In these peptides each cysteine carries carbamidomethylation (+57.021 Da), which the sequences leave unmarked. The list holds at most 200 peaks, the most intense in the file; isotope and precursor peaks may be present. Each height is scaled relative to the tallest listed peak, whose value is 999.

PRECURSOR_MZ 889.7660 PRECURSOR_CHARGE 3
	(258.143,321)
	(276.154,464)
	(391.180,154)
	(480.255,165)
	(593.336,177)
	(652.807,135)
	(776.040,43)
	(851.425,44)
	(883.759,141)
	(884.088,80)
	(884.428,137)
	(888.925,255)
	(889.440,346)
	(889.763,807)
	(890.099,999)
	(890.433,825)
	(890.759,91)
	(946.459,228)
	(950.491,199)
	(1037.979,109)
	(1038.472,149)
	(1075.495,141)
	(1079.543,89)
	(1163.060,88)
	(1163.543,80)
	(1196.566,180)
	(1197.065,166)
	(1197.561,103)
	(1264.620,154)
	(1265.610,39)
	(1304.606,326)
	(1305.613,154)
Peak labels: 276.154 [y2], 391.180 [y3], 946.459 [y8], 1075.495 [y9], 1304.606 [y11], 652.807 [y11++], 1037.979 [y18++], 1163.060 [y20++], 480.255 [b4], 593.336 [b5], 851.425 [b7], 950.491 [b8], 1079.543 [b9], 1264.620 [b11], 1196.566 [b21++], 258.143 [y2-H2O], 883.759 [p-H2O+++], 889.763 [p+++], 884.088 [p-H2O+++ isotope], 884.428 [p-H2O+++ 2nd isotope], 890.099 [p+++ isotope], 890.433 [p+++ 2nd isotope], 1038.472 [y18++ isotope], 1197.065 [b21++ isotope], 1197.561 [b21++ 2nd isotope], 1305.613 [y11 isotope]
Best match: LTQHIEEVEGQVTQEGHFTIDEK, probability 99%
Molecular formula: C115H179N31O42
Calculated monoisotopic mass: 2666.2824 Da
Error: -2.3 ppm
Explained intensity: 88%
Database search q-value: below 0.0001
Organism: Pseudomonas putida
Residues the ladder does not order: L1-Q3, G10-Q11, T13-Q14, G16-I20, E22-K23

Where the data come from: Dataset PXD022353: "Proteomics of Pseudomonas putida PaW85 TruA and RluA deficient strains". Organism: Pseudomonas putida KT2440. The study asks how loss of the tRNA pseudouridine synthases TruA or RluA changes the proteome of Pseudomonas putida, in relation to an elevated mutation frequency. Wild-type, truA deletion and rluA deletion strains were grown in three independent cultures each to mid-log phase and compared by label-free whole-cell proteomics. The sample: strain: PaW85 (KT2440 isogenic); material: whole cells; genotype: truA deletion; medium: M9 glucose + casamino acids; time: mid-log phase. Protease for the digest: trypsin. Analysis was carried out on LTQ Orbitrap XL.